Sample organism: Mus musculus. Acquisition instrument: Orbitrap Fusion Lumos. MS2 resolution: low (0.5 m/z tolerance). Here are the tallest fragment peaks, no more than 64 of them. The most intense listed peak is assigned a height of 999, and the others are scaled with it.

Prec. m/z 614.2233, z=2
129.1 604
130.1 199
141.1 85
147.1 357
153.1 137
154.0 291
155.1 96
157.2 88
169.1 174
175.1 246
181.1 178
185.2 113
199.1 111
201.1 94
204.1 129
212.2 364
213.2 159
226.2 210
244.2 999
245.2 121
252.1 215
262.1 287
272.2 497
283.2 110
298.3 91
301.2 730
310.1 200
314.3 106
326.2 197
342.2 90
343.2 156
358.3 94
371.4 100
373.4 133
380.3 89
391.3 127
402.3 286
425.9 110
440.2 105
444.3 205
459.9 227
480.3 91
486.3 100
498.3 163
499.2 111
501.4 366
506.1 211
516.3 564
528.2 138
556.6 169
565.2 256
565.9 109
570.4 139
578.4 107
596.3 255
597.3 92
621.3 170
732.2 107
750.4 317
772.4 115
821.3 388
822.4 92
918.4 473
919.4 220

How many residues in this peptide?
Its length is 11 residues.

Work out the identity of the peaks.
244.2	y(2)-H2O+
129.1	b(2)+
918.4	y(8)+
821.3	y(7)+
501.4	y(9)-H3PO4++
212.2	b(3)-H3PO4+
147.1	y(1)+
750.4	y(6)+
262.1	y(2)+
459.9	y(8)++
919.4	y(8)+ 13C
506.1	y(4)+
310.1	b(3)+
621.3	y(5)+
391.3	y(3)+
732.2	y(6)-H2O+
822.4	y(7)+ 13C

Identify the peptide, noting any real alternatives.
GAT[Phospho]PAEDDEDK, probability 0.99

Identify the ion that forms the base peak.
The signal at m/z 244.2 is annotated y(2)-H2O+: the last 2 residues (DK), charge 1+ after loss of water.